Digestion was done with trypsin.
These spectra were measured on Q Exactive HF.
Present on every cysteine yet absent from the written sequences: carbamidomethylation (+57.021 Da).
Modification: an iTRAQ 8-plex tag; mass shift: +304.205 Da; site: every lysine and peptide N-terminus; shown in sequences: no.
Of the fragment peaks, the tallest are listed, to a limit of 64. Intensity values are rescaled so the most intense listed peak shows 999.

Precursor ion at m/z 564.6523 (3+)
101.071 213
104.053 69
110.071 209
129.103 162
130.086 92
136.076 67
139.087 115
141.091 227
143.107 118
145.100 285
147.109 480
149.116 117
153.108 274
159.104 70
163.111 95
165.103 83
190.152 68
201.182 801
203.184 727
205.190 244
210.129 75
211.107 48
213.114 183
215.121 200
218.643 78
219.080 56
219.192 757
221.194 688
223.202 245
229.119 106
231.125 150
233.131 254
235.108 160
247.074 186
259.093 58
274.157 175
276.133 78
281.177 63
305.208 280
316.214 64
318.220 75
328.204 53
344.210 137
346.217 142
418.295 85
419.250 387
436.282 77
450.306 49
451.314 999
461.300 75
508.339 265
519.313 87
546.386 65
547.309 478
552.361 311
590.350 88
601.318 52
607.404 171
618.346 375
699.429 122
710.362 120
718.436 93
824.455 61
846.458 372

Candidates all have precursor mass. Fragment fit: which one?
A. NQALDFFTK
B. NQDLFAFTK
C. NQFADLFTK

Choice A, NQALDFFTK. For the b and y ions, the match counts are 7 for A, 5 for B and 5 for C.

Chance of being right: 0.99
Annotated peaks: 451.314: y1 | 552.361: y2 | 699.429: y3 | 419.250: b1 | 547.309: b2 | 618.346: b3 | 846.458: b5 | 601.318: b3-NH3 | 519.313: a2 | 590.350: a3 | 101.071: Q immonium | 305.208: whole tag